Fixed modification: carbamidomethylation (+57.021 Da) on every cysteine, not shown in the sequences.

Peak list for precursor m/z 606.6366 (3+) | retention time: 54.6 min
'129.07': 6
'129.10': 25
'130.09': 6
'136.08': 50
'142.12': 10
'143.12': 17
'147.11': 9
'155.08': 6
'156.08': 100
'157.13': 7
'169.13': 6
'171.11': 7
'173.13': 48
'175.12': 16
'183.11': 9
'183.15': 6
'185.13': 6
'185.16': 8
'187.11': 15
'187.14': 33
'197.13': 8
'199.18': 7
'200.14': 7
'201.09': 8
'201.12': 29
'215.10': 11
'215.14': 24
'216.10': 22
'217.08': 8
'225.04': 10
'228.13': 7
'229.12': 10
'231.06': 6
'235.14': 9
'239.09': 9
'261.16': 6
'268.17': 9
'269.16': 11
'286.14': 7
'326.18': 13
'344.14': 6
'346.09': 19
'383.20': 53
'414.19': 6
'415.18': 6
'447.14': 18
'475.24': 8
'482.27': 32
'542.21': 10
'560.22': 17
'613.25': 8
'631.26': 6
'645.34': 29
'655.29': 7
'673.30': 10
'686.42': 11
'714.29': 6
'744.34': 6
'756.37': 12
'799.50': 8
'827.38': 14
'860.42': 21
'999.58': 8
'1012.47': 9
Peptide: LTDDDIATLSQYVGGLH [almost certain]
Mods: none
Chemical formula: C79H124N20O29
Calculated mass: 1816.8843 Da
Precursor mass error: +2.0 ppm
Explained intensity: 72%
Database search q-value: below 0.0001
Species: Aliivibrio salmonicida
Explained peaks: 156.08 = y1, 383.20 = y4, 136.08 = imm. Y, 173.13 = int. LS-CO, 187.14 = a2, 482.27 = y5, 645.34 = y6, 201.12 = int. LS, 215.14 = b2, 216.10 = int. SQ, 860.42 = y8, 346.09 = int. DDD, 447.14 = int. TDDD, 143.12 = int. GL-CO, 560.22 = b5, 827.38 = b8-H2O, 326.18 = y3, 756.37 = y7-NH3, 269.16 = y2, 673.30 = b6, 542.21 = b5-H2O, 229.12 = int. DI, 183.11 = int. LS-H2O, 197.13 = b2-H2O, 217.08 = int. TD, 171.11 = int. GL, 655.29 = b6-H2O, 228.13 = int. GGL, 157.13 = int. IA-CO, 185.13 = int. IA, 415.18 = int. DDIA, 344.14 = int. DDI, 231.06 = int. DD, 744.34 = b7

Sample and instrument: The sample under study is from Aliivibrio salmonicida LFI1238. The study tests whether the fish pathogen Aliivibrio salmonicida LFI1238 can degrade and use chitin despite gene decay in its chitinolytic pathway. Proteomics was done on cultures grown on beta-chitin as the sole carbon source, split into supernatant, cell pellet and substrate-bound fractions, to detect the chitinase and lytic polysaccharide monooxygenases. Sample details: strain: LFI1238; medium: minimal medium with 1% beta-chitin as sole carbon source; time: mid-exponential phase. Cleaved with trypsin. Note that the data were acquired on Q Exactive with HCD fragmentation.